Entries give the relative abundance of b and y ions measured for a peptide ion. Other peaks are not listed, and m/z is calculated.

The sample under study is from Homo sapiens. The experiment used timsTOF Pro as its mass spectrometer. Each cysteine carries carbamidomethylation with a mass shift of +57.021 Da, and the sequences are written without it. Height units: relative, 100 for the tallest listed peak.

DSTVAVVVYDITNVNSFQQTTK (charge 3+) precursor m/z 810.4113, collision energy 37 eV
mass 690.86 h 100.0 ion y12²⁺
mass 474.22 h 63.9 ion b5
mass 672.36 h 47.2 ion b7
mass 477.24 h 45.8 ion y8²⁺
mass 1267.63 h 45.4 ion y11
mass 605.33 h 44.9 ion y5
mass 839.43 h 44.9 ion y7
mass 928.97 h 36.1 ion y16²⁺
mass 752.39 h 35.6 ion y6
mass 477.27 h 33.3 ion y4
mass 573.29 h 32.9 ion b6
mass 934.49 h 32.4 ion b9
mass 1049.52 h 32.4 ion b10
mass 349.21 h 30.1 ion y3
mass 403.18 h 29.2 ion b4
mass 1052.54 h 26.9 ion y9
mass 1380.71 h 24.1 ion y12
mass 771.42 h 20.8 ion b8
mass 953.47 h 20.8 ion y8
mass 1495.74 h 20.8 ion y13
mass 1166.58 h 13.0 ion y10

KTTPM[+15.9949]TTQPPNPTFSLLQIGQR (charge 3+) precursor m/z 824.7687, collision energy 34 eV
mass 453.22 h 100.0 ion b8²⁺
mass 630.36 h 99.0 ion y11²⁺
mass 879.94 h 90.2 ion b16²⁺
mass 414.26 h 79.0 ion y7²⁺
mass 714.43 h 73.3 ion y6
mass 676.33 h 61.5 ion b6
mass 784.43 h 61.0 ion y14²⁺
mass 1213.59 h 59.0 ion b11
mass 777.38 h 56.9 ion b7
mass 550.28 h 55.9 ion b10²⁺
mass 575.29 h 50.2 ion b5
mass 905.44 h 46.7 ion b8
mass 331.20 h 46.1 ion b3
mass 360.20 h 43.1 ion y3
mass 581.83 h 43.1 ion y10²⁺
mass 1071.55 h 42.6 ion y19²⁺
mass 848.46 h 42.0 ion y15²⁺
mass 1061.61 h 40.5 ion y9
mass 779.88 h 40.0 ion b14²⁺
mass 823.40 h 39.0 ion b15²⁺
mass 706.35 h 32.3 ion b13²⁺
mass 1149.59 h 31.3 ion b21²⁺
mass 601.34 h 30.8 ion y5
mass 914.54 h 30.8 ion y8
mass 827.51 h 27.7 ion y7
mass 1057.05 h 25.6 ion b19²⁺
mass 1259.71 h 25.6 ion y11
mass 1470.81 h 19.5 ion y13
mass 473.28 h 17.9 ion y4
mass 1002.49 h 16.4 ion b9

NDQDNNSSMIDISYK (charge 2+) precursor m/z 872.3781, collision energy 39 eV
mass 625.32 h 100.0 ion y5
mass 738.40 h 97.4 ion y6
mass 510.29 h 91.0 ion y4
mass 1347.55 h 88.5 ion b12
mass 1119.44 h 70.5 ion b10
mass 397.21 h 68.0 ion y3
mass 956.48 h 42.3 ion y8

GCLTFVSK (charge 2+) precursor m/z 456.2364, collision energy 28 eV
mass 694.41 h 100.0 ion y6
mass 331.14 h 76.4 ion b3
mass 333.21 h 56.7 ion y3
mass 581.33 h 56.2 ion y5
mass 480.28 h 53.4 ion y4
mass 432.19 h 46.1 ion b4
mass 218.06 h 40.5 ion b2
mass 854.44 h 21.4 ion y7

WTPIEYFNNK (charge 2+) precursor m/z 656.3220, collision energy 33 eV
mass 288.13 h 100.0 ion b2
mass 261.16 h 85.7 ion y2
mass 375.20 h 79.3 ion y3
mass 1024.51 h 66.7 ion y8
mass 927.46 h 64.3 ion y7
mass 522.27 h 62.7 ion y4
mass 685.33 h 57.1 ion y5
mass 814.37 h 50.8 ion y6